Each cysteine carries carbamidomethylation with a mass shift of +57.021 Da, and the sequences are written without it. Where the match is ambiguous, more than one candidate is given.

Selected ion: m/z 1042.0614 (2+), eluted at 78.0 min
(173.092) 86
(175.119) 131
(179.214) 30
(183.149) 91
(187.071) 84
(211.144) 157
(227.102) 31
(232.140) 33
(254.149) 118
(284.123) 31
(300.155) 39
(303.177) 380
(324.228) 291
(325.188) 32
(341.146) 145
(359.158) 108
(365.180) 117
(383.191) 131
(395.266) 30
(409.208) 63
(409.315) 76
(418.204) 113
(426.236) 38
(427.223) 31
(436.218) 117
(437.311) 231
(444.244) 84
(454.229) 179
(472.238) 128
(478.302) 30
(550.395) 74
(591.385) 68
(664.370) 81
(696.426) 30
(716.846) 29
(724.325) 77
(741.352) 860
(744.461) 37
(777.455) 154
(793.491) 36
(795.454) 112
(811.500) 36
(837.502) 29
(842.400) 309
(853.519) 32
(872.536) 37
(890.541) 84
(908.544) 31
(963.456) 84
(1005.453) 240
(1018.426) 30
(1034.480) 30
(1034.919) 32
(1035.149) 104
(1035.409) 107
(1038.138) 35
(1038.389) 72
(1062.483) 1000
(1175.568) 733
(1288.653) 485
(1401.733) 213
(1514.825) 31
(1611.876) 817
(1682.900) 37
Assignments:
175.119 y1 +R
232.140 y2 +G
303.177 y3 +A
418.204 y4 +D
741.352 y7 +PPE
842.400 y8 +T
1005.453 y9 +Y
1062.483 y10 +G
1175.568 y11 +L
1288.653 y12 +I
1401.733 y13 +L
1514.825 y14 +L
1611.876 y15 +P
1682.900 y16 +A
187.071 b2 +EG
300.155 b3 +I
472.238 b5 +TA
795.454 b8 +PLL
908.544 b9 +I
724.325 y7-NH3
383.191 b4-H2O
454.229 b5-H2O
664.370 b7-H2O
777.455 b8-H2O
890.541 b9-H2O
444.244 a5
173.092 int. TA
183.149 int. PL-CO
211.144 int. PL
227.102 int. PE
324.228 int. PLL
395.266 int. APLL
437.311 int. PLLI
550.395 int. PLLIL
Possible sequences: {"EGITAPLLILGYTPPEDAGR": "firm, 99%"}
Error: +4.1 ppm; Bond coverage: 16 of 19; Observed mass: 2082.108 Da; Order not shown by the fragments: E1-G2, P14-E16

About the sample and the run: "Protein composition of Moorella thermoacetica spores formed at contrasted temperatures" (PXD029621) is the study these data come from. Sample origin: Moorella thermoacetica ATCC 39073. Sample details: strain: ATCC 39073; material: spores; treatment: sporulation at 55 °C; medium: meat liver agar; extract: total spore protein extract. Digestion was done with trypsin. MS/MS on Exactive Plus, fragmentation by HCD.